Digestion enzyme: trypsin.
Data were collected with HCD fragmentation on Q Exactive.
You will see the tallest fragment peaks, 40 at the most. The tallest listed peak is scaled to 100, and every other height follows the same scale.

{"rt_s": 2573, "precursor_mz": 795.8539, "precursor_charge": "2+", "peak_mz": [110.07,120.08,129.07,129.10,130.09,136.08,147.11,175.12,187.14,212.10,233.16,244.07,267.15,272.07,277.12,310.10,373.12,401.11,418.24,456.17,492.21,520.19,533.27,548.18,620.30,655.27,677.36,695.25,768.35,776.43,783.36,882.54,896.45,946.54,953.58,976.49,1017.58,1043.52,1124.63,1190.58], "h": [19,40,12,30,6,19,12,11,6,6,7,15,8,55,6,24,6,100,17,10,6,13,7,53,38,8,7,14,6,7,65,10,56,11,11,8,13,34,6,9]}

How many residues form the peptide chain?
The peptide is 12 residues long.

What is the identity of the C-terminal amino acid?
That is lysine (K).

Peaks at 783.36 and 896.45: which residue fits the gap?
Spacing 113.09 -> leucine or isoleucine (L/I), residue mass 113.08.

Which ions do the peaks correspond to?
F immonium	120.08
y1-H2O	129.10
y1-NH3	130.09
Y immonium	136.08
y1	147.11
a2	244.07
b2	272.07
internal-EF	277.12
a3	373.12
b3	401.11
y3	418.24
a4	520.19
y4	533.27
b4	548.18
y5	620.30
b5	695.25
y6	783.36
y7	896.45
y8	1043.52
y9	1190.58

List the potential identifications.
[Gln->pyro-Glu]-QC[Carbamidomethyl]EFFLYSDRDK - 0.99